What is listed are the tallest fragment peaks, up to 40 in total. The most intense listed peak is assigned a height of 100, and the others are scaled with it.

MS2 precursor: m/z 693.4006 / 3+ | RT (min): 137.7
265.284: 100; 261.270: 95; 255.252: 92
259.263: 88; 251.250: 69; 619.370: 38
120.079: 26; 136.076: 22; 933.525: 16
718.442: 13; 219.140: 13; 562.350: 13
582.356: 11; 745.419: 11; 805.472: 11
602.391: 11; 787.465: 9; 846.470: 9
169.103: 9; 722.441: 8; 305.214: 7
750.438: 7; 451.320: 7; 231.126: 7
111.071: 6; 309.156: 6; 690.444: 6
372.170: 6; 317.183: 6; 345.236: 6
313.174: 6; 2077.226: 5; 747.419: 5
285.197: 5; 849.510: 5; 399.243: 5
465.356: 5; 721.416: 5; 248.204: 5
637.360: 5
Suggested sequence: (tmtpro)-SGIGVSQVLSTYMK(tmtpro) - 99%
Mass error: +2.9 ppm | Matched intensity: 24% | Backbone bonds with an ion: 9 of 13 | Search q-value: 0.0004
What each peak is:
619.370 → b4
136.076 → immonium Y
933.525 → b7
718.442 → b5
562.350 → b3
582.356 → y2
745.419 → y3
805.472 → b6
787.465 → b6-18
846.470 → y4
305.214 → cleaved tag
451.320 → y1
690.444 → a5
721.416 → y10-18(2+)
637.360 → y8(2+)

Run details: The sample originates from Cricetulus griseus. Experimental condition: run type: fraction series; strain: CHO-K1 GS; material: cells; extract: tryptic peptides, high pH reversed-phase fraction; fraction: fraction 4. For digestion, trypsin was used. Source instrument: timsTOF Pro.